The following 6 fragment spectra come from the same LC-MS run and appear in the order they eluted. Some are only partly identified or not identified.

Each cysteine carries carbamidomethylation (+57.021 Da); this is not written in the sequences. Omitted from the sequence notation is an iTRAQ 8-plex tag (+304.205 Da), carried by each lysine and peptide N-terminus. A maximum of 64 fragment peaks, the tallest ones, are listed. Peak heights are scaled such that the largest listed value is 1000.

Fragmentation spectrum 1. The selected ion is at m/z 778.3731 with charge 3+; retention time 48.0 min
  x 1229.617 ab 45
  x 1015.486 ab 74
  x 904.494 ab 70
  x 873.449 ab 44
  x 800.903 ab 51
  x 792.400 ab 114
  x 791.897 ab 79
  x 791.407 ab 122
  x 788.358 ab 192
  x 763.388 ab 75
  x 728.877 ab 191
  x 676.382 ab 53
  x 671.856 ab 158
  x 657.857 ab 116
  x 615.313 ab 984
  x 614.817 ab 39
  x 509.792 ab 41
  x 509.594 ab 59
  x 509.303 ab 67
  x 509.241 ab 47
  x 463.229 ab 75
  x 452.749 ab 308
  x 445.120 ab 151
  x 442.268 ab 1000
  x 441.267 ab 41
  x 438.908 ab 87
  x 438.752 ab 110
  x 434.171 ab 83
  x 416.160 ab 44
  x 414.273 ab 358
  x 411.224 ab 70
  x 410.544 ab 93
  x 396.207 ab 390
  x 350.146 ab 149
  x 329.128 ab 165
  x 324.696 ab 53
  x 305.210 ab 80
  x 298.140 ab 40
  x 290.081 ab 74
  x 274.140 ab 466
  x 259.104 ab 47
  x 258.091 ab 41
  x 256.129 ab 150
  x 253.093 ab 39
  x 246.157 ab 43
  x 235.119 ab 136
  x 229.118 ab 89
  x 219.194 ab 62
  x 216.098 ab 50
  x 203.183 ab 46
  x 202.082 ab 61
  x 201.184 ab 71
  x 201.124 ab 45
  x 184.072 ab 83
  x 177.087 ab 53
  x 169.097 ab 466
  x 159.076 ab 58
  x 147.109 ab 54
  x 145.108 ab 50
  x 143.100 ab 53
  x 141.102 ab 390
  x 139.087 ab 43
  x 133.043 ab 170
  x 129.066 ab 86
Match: HPHDIIDD[Dehydrated]INSGAVECPAS
Probability correct: 0.45
Other contenders: HPHDIID[Dehydrated]DINSGAVECPAS, probability 0.45
Ions assigned, taking the likeliest candidate: {"y2": 177.087, "y3": 274.140, "y4": 434.171, "b1": 442.268, "b3": 676.382, "b4": 791.407, "b4++": 396.207, "b5": 904.494, "b5++": 452.749, "b8": 1229.617, "b8++": 615.313, "b9++": 671.856, "b10++": 728.877, "b12++": 800.903, "y2-H2O": 159.076, "y3-H2O": 256.129, "y4-H2O": 416.160, "b11-H2O++": 763.388, "b12-H2O++": 791.897, "a1": 414.273, "int(GA)": 129.066, "int(PA-CO)": 141.102, "int(PA)": 169.097, "int(NS-H2O)": 184.072, "int(DI-CO)": 201.124, "int(NS)": 202.082, "int(SGA)": 216.098, "int(DI)": 229.118, "int(PH)": 235.119, "int(HD)": 253.093, "int(CP)": 258.091, "int(NSG)": 259.104, "int(EC)": 290.081, "int(CPA)": 329.128, "int(PHD)": 350.146, "int(PHDI)": 463.229, "Imm-C(cam)": 133.043, "tag ion": 305.210, "b12-H2O++ isotope": 792.400}

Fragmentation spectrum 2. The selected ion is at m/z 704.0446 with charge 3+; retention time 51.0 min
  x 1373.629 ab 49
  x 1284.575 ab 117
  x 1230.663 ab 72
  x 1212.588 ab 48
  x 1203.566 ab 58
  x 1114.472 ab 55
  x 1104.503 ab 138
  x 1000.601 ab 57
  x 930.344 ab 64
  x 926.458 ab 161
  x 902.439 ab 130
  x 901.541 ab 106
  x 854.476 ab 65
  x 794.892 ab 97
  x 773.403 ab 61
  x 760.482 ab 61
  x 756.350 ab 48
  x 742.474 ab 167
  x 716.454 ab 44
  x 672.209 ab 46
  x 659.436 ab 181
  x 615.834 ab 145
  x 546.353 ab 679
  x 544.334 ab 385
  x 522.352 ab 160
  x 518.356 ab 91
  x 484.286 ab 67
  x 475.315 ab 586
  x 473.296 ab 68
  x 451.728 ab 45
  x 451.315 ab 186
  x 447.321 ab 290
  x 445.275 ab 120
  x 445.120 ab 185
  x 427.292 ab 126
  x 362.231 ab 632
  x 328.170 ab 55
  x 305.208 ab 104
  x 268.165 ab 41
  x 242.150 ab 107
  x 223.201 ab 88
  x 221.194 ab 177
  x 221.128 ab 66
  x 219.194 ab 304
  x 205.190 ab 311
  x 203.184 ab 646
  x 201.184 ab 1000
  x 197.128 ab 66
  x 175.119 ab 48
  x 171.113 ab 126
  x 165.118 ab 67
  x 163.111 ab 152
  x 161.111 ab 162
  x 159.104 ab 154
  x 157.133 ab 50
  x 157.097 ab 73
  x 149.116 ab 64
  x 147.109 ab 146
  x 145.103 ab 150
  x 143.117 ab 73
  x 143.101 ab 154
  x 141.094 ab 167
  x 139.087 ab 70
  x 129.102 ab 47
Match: unidentified

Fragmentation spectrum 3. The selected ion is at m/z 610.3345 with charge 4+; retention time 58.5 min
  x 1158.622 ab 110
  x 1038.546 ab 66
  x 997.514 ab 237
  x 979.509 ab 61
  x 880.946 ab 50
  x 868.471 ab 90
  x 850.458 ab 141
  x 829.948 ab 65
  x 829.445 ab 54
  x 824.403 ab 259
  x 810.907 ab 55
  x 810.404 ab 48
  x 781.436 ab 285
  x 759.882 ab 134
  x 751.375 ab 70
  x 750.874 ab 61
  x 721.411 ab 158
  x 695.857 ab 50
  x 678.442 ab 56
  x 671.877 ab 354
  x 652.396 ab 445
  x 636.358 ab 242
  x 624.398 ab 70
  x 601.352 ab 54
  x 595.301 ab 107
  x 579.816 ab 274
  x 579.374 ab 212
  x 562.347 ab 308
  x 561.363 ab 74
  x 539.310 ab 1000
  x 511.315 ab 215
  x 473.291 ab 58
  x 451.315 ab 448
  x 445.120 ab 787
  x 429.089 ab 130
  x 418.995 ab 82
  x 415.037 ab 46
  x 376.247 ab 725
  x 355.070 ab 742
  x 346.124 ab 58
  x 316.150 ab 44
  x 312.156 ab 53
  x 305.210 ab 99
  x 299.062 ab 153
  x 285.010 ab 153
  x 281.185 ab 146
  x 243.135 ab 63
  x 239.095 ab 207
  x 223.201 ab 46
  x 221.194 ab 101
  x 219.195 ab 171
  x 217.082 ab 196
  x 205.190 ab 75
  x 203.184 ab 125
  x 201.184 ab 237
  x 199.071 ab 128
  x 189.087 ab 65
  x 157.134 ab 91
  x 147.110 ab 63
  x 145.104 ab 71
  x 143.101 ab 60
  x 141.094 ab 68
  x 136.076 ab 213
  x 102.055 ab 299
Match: AYLESEVAISEELVQK + a sodium ion in place of a proton (+21.982 Da) (site open)
Probability correct: 0.90
Ions assigned: {"y1": 451.315, "y2": 579.374, "y3": 678.442, "y7": 1158.622, "y7++": 579.816, "y8++": 636.358, "y9++": 671.877, "y10++": 721.411, "y12++": 829.445, "b1": 376.247, "b2": 539.310, "b3": 652.396, "b4": 781.436, "b5": 868.471, "b6": 997.514, "y2-H2O": 561.363, "y2-NH3": 562.347, "b5-H2O": 850.458, "b6-H2O": 979.509, "a2": 511.315, "a3": 624.398, "int(ES-CO)": 189.087, "int(ES-H2O)": 199.071, "int(ES)": 217.082, "int(LE)": 243.135, "int(SEV)": 316.150, "int(ESE)": 346.124, "Imm-E": 102.055, "Imm-Y": 136.076, "tag ion": 305.210, "y12++ isotope": 829.948}

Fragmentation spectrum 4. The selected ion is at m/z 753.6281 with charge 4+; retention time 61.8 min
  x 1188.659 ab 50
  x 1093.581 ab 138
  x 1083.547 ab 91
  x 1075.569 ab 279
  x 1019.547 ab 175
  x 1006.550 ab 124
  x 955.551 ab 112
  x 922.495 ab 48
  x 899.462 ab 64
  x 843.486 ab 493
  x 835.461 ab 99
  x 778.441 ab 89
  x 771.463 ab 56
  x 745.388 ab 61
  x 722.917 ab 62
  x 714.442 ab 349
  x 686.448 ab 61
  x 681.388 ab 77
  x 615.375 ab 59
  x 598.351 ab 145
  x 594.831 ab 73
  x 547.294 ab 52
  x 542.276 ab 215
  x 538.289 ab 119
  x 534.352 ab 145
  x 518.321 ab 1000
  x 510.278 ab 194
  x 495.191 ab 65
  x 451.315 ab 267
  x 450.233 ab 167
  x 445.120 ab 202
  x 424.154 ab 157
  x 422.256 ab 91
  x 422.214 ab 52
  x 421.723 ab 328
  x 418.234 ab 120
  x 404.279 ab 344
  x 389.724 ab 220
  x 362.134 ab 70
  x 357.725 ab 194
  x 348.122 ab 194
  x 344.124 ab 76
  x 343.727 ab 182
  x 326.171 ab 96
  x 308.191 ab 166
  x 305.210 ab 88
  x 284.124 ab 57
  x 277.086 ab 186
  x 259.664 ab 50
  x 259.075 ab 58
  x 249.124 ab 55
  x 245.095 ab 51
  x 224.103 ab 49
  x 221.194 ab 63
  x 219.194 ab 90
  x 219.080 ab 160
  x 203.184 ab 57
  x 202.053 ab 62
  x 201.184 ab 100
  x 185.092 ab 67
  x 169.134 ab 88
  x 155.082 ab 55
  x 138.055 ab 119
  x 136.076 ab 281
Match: VNPVEYSIAM[Oxidation]EFLDPSGPM[Dioxidation]MK
Probability correct: 0.50
Other contenders: VNPVEYSIAM[Oxidation]EFLDPSGPMM[Dioxidation]K, probability 0.40
Ions assigned, taking the likeliest candidate: {"y1": 451.315, "y3": 745.388, "y4++": 421.723, "y5": 899.462, "y5++": 450.233, "y7": 1083.547, "y7++": 542.276, "b1": 404.279, "b2": 518.321, "b3": 615.375, "b4": 714.442, "b5": 843.486, "b6": 1006.550, "b7": 1093.581, "b3-NH3": 598.351, "b7-H2O": 1075.569, "b8-H2O": 1188.659, "a4": 686.448, "int(GP)": 155.082, "int(PS)": 185.092, "int(AM[Oxidation])": 219.080, "int(M[Oxidation]E-H2O)": 259.075, "int(M[Oxidation]E)": 277.086, "int(PVE)": 326.171, "int(AM[Oxidation]E)": 348.122, "int(M[Oxidation]EF)": 424.154, "int(AM[Oxidation]EF)": 495.191, "Imm-Y": 136.076, "tag ion": 305.210}

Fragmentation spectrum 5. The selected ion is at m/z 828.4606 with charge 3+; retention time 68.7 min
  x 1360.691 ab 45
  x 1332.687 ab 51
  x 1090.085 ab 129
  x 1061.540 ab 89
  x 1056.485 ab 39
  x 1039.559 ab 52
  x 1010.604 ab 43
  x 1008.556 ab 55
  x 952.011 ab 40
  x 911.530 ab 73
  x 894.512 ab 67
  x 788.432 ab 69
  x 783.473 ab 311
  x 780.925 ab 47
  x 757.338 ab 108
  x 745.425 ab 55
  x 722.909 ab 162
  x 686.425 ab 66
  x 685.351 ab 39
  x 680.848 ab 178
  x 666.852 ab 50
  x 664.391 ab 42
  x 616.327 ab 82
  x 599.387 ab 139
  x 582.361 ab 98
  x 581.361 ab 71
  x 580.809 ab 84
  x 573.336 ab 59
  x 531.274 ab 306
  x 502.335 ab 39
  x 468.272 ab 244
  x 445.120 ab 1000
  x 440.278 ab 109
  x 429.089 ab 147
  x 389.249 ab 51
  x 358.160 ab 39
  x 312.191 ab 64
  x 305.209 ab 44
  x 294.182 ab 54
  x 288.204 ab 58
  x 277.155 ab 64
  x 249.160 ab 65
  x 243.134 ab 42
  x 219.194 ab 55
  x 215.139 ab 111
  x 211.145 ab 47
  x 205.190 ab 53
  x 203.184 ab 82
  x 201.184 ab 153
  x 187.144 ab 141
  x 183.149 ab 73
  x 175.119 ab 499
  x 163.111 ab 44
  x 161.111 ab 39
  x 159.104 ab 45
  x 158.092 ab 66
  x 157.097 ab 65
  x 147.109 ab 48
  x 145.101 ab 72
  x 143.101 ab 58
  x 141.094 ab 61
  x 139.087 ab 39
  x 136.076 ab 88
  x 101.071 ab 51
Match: YLTLEDVAELVQPSPLTLR with a sodium ion in place of a proton (+21.982 Da); the site is not settled
Probability correct: 0.90
Ions assigned: {"y1": 175.119, "y2": 288.204, "y3": 389.249, "y4": 502.335, "y5": 599.387, "y6": 686.425, "y7": 783.473, "y8": 911.530, "y9": 1010.604, "y17++": 952.011, "y18++": 1008.556, "b1": 468.272, "b2": 581.361, "b6": 1061.540, "b9": 1360.691, "y1-NH3": 158.092, "y5-NH3": 582.361, "y8-NH3": 894.512, "b3-H2O": 664.391, "a1": 440.278, "a9": 1332.687, "int(PLT-H2O)": 294.182, "int(PLT)": 312.191, "Imm-Q": 101.071, "Imm-Y": 136.076, "tag ion": 305.209}

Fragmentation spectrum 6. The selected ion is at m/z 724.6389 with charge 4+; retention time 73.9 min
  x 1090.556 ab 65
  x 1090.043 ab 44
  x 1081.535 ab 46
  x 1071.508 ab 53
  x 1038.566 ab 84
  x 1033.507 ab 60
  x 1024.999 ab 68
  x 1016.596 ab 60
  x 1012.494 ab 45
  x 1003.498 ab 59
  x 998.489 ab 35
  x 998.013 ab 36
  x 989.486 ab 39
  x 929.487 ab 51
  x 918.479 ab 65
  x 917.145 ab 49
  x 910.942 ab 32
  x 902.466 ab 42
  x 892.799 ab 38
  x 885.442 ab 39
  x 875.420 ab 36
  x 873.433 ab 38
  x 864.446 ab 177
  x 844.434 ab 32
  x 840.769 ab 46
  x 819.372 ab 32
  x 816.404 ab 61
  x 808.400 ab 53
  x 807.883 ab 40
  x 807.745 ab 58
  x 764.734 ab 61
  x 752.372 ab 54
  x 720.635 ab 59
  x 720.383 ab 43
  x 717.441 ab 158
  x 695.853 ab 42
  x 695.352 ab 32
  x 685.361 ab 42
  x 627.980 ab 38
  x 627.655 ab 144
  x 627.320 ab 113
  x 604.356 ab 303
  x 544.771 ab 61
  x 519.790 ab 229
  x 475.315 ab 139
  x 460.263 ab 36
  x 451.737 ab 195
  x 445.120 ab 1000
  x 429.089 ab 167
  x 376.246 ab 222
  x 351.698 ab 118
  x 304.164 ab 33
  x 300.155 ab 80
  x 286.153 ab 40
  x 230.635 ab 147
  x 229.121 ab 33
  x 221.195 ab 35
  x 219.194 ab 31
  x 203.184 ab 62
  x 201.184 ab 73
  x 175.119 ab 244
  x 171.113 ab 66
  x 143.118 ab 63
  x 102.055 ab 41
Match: AVEILADIIQNSTLGEAEIERER plus a sodium ion in place of a proton (+21.982 Da), site not determined
Probability correct: 0.90
Ions assigned: {"y1": 175.119, "y2": 304.164, "y3": 460.263, "y3++": 230.635, "y5++": 351.698, "y7": 902.466, "y7++": 451.737, "y9++": 544.771, "y12++": 695.352, "y13++": 752.372, "y14++": 816.404, "y16++": 929.487, "y18++": 1033.507, "y19++": 1090.043, "y20+++": 764.734, "y21+++": 807.745, "y22+++": 840.769, "b1": 376.246, "b2": 475.315, "b3": 604.356, "b4": 717.441, "b7": 1038.566, "y2-H2O": 286.153, "y5-NH3": 685.361, "y7-NH3": 885.442, "y9-NH3": 1071.508, "y14-NH3++": 807.883, "y15-NH3++": 864.446, "y17-NH3++": 989.486, "y18-NH3++": 1024.999, "y19-NH3++": 1081.535, "p-NH3++++": 720.383, "int(LG-CO)": 143.118, "int(LG)": 171.113, "int(VE)": 229.121, "int(LGE)": 300.155, "Imm-E": 102.055, "y12++ isotope": 695.853, "p-NH3++++ isotope": 720.635, "y19++ isotope": 1090.556}

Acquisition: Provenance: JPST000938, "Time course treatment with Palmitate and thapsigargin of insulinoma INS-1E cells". Sample: Rattus rattus. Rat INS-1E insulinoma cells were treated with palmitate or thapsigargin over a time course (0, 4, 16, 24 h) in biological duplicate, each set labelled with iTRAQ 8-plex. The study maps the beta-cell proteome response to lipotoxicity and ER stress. Experimental condition: material: INS-1E insulinoma cells; strain: INS-1E. The proteins had been digested by trypsin. Instrument = LTQ Orbitrap Velos; fragmentation = HCD.